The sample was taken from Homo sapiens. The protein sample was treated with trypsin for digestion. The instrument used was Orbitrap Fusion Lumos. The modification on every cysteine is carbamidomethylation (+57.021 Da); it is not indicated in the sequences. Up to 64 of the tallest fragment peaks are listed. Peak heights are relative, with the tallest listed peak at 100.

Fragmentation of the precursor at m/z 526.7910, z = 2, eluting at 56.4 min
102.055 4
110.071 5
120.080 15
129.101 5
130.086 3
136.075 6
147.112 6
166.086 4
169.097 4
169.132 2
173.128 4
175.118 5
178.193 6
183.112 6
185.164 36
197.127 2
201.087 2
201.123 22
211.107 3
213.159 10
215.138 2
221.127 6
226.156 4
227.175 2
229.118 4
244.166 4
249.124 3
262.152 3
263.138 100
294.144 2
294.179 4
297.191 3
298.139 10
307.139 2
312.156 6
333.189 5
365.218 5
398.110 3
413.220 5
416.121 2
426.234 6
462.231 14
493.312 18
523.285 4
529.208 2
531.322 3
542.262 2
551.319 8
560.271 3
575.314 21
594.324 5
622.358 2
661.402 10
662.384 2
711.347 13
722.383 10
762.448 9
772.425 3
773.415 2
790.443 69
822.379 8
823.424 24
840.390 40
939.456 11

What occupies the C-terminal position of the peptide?
Phenylalanine [F].

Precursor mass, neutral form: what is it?
First m/z − 1.00728, then × 2: 1051.567 Da.

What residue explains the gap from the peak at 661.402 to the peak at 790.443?
The distance between the peaks is 129.041, which fits the residue mass of glutamate (E), 129.043.

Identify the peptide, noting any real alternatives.
- KPAPVPAEPF: very high

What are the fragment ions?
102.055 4 imm(E)
110.071 5 none
120.080 15 imm(F)
129.101 5 none
130.086 3 none
136.075 6 none
147.112 6 none
166.086 4 y(1)
169.097 4 none
169.132 2 none
173.128 4 none
175.118 5 none
178.193 6 none
183.112 6 none
185.164 36 none
197.127 2 none
201.087 2 none
201.123 22 none
211.107 3 none
213.159 10 none
215.138 2 none
221.127 6 none
226.156 4 b(2)
227.175 2 none
229.118 4 none
244.166 4 none
249.124 3 none
262.152 3 none
263.138 100 y(2)
294.144 2 none
294.179 4 int PVP
297.191 3 b(3)
298.139 10 int PAE
307.139 2 none
312.156 6 none
333.189 5 none
365.218 5 int PAPV
398.110 3 none
413.220 5 none
416.121 2 none
426.234 6 none
462.231 14 none
493.312 18 b(5)
523.285 4 none
529.208 2 none
531.322 3 none
542.262 2 y(5)-H2O
551.319 8 none
560.271 3 y(5)
575.314 21 none
594.324 5 none
622.358 2 none
661.402 10 b(7)
662.384 2 none
711.347 13 none
722.383 10 none
762.448 9 a(8)
772.425 3 none
773.415 2 b(8)-NH3
790.443 69 b(8)
822.379 8 none
823.424 24 none
840.390 40 none
939.456 11 none

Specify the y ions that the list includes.
y1, y2 and y5.

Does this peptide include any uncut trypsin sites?
No missed sites.

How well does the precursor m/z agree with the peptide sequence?
Referenced to the computed m/z of 526.7924, the error is -2.6 ppm.